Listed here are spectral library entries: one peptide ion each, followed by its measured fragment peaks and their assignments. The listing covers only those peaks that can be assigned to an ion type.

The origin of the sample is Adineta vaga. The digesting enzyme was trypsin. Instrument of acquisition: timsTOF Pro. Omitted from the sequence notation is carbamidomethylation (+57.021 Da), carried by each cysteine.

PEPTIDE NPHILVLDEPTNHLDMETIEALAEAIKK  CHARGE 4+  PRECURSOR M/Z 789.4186
349.158|10.94 b(3)
385.208|15.73 internal EALA
422.270|15.41 y(8)++
445.221|10.80 b(4)-NH3
459.331|16.58 y(4)
462.244|8.97 b(4)
463.306|12.63 internal HILV
543.334|10.14 y(10)++
570.295|12.07 b(15)+++
575.330|14.75 b(5)
588.374|32.79 y(5)
659.410|100.00 y(6)
674.397|19.68 b(6)
736.646|30.57 y(26)++++
736.890|38.60 y(26)++++ 13C
737.146|32.40 y(26)++++ 13C2
772.490|59.47 y(7)
785.168|18.69 precursor-NH3++++
843.527|60.84 y(8)
854.933|17.14 b(15)++
902.510|14.14 b(8)
954.562|18.04 y(9)-H2O
972.572|82.13 y(9)
1026.505|14.89 b(18)-H2O++
1026.999|30.10 b(18)-NH3++
1035.503|38.70 b(18)++
1062.557|10.94 y(19)++
P(correct): 0.99

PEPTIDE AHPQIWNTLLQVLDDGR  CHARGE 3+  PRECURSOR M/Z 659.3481
226.119|9.23 internal PQ
392.699|8.95 y(7)-H2O++
434.216|6.11 b(4)
462.197|29.03 y(4)
465.734|18.73 b(8)-H2O++
531.283|17.10 b(9)++
547.298|28.08 b(5)
575.279|85.74 y(5)
578.815|14.51 b(10)-H2O++
587.823|16.82 b(10)++
643.347|10.99 b(11)-NH3++
674.348|100.00 y(6)
733.385|14.25 b(6)
785.375|15.06 y(7)-NH3
802.401|92.97 y(7)
847.421|18.25 b(7)
915.495|49.12 y(8)
930.469|19.40 b(8)-H2O
948.471|28.15 b(8)
1028.571|7.93 y(9)
1043.556|7.19 b(9)-H2O
1061.549|26.54 b(9)
P(correct): 0.99